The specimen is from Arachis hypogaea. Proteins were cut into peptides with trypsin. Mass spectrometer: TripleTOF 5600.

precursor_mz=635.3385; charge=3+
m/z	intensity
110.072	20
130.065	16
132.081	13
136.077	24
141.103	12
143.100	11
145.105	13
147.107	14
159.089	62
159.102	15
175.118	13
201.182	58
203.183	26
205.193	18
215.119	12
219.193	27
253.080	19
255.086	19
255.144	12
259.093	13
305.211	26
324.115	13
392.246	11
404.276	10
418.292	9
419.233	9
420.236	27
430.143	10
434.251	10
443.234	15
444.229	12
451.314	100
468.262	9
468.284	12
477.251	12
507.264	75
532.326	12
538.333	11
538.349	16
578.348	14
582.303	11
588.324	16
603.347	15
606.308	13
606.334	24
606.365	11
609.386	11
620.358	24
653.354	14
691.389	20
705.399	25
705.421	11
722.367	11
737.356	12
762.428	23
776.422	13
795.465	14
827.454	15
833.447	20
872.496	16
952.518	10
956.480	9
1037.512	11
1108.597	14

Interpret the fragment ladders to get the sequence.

The precursor, m/z 635.3385 with charge state 3+, has neutral mass 1902.994 Da.

y-ion ladder, read starting at the C-terminus, from H2O plus a proton (19.018):
y1 175.118: +156.100 = R
y3 419.233: +244.115 = a gap that could be F + P, or L/I + M
y4 532.326: +113.093 = L/I
y 827.454: +295.128 = an open gap
y 956.480: +129.026 = E
Taking the last y ion from MH+ leaves 947.52 = an open gap

The b ladder begins at 1.007 (a proton) and is read from the N-terminus:
b1 392.246: +391.239 = S with the terminal +304.21
b2 507.264: +115.018 = D
b3 620.358: +113.094 = L/I
b4 691.389: +71.031 = A
b5 762.428: +71.039 = A

Joining the ladders at b 762.428 and y 956.480: 186.10 = W

Result: [iTRAQ8plex]-SDLAAWE<295.128>L<244.115>R, incomplete where a mass is shown. L = Leu or Ile.

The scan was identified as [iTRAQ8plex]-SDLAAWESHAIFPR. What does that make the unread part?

SHA weighs 295.128, for the gap of 295.128.
FP weighs 244.121, for the gap of 244.115.
Total: 1902.990 Da calculated, 1902.994 Da from the precursor.

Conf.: secure, 99%
Fragment annotation: 110.072 -> imm(H) | 159.089 -> imm(W) | 175.118 -> y1 | 255.144 -> y2-17 | 305.211 -> intact tag | 392.246 -> b1 | 419.233 -> y3 | 507.264 -> b2 | 532.326 -> y4 | 620.358 -> b3 | 691.389 -> b4 | 762.428 -> b5 | 827.454 -> y7 | 956.480 -> y8